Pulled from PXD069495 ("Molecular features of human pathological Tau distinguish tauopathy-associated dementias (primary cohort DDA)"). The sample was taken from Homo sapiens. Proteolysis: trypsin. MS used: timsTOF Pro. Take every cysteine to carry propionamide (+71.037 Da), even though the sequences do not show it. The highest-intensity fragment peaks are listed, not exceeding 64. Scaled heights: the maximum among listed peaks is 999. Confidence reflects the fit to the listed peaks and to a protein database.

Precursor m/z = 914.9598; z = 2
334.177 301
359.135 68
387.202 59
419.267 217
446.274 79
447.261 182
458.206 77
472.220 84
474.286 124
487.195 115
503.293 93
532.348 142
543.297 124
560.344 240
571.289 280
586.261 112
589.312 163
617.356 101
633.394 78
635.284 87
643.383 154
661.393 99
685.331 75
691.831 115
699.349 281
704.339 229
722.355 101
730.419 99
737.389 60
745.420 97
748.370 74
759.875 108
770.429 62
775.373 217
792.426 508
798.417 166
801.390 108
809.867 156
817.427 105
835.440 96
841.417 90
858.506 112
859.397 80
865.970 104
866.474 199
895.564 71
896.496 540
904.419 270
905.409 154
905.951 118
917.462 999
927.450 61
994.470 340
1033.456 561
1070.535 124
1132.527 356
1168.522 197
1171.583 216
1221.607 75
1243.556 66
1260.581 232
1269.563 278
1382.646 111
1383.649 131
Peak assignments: 446.274 is y4, 503.293 is y5 +G, 730.419 is y7 +NL, 994.470 is y9 +PS(ph), 1168.522 is y10 +C, 1269.563 is y11 +T, 635.284 is y11++, 1382.646 is y12 +L, 691.831 is y12++, 748.370 is y13++ +I, 334.177 is b3 +LGY, 447.261 is b4 +I, 560.344 is b5 +L, 661.393 is b6 +T, 835.440 is b7 +C, 1383.649 is b12, 896.496 is y9-H3PO4, 1070.535 is y10-H3PO4, 1171.583 is y11-H3PO4, 643.383 is b6-H2O, 817.427 is b7-H2O, 419.267 is a4, 532.348 is a5, 633.394 is a6, 865.970 is p-H3PO4++, 905.951 is p-H2O++, 866.474 is p-H3PO4++ isotope
Match: LGYILTCPS(ph)NLGTGLR
Conf.: confident
PTMs: phosphorylation on S9
Elemental formula: C77H130N21O26PS
Calculated monoisotopic mass: 1827.8954 Da
Intensity explained: 41%
Bonds covered: 8 of 15
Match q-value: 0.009
Measured neutral mass: 1827.905 Da
Order taken from the database: L1-Y3, P8-S9, N10-L11, T13-R16